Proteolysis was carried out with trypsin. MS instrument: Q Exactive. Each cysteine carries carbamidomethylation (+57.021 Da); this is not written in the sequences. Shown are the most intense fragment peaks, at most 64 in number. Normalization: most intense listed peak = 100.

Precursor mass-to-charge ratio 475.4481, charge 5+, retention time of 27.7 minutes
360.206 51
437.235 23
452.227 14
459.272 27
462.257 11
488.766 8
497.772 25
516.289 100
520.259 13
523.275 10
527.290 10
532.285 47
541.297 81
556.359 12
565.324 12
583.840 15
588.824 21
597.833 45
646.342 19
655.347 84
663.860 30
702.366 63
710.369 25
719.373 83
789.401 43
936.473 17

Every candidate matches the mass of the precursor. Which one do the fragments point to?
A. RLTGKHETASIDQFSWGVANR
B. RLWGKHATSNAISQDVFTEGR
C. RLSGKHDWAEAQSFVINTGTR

Option A: RLTGKHETASIDQFSWGVANR. Matched b and y ions by option: 14 for A, 0 for B and 1 for C.

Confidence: 0.99
Interpreted peaks: y3 at 360.206; y4 at 459.272; y5 at 516.289; y6 at 702.366; y7 at 789.401; y8 at 936.473; b5 at 556.359; b8(2+) at 462.257; b9(2+) at 497.772; b10(2+) at 541.297; b11(2+) at 597.833; b12(2+) at 655.347; b12(3+) at 437.235; b13(2+) at 719.373; b9-H2O(2+) at 488.766; b10-H2O(2+) at 532.285; b11-H2O(2+) at 588.824; b12-H2O(2+) at 646.342; b13-H2O(2+) at 710.369; internal GKHE at 452.227